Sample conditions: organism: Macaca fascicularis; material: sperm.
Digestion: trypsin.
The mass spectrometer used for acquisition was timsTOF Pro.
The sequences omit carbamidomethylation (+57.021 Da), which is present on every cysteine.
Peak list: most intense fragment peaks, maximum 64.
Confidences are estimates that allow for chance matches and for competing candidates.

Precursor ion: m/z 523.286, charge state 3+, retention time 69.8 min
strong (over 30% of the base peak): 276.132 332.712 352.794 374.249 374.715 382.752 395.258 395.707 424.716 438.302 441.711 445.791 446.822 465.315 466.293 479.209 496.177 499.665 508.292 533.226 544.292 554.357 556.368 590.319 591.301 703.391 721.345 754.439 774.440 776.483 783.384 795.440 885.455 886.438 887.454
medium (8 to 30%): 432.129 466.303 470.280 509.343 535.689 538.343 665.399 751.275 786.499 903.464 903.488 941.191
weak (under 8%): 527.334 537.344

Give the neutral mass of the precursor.
M = (m/z − 1.00728) × 3 = 1566.836 Da.

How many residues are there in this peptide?
The peptide has 15 residues.

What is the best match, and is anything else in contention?
PALLAAQEALDTLNK [confident]

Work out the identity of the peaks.
885.455	y8-H2O
590.319	y5
703.391	y6
886.438	y8-NH3
774.440	y7
395.258	b4
509.343	a6
903.488	y8
466.303	b5
665.399	b7
537.344	b6

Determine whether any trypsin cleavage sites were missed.
None were missed.

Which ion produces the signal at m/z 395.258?
The annotation at m/z 395.258 is b4, which stands for the first 4 residues (PALL), charge 1+.

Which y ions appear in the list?
y5, y6, y7 and y8.

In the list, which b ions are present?
b4, b5, b6 and b7.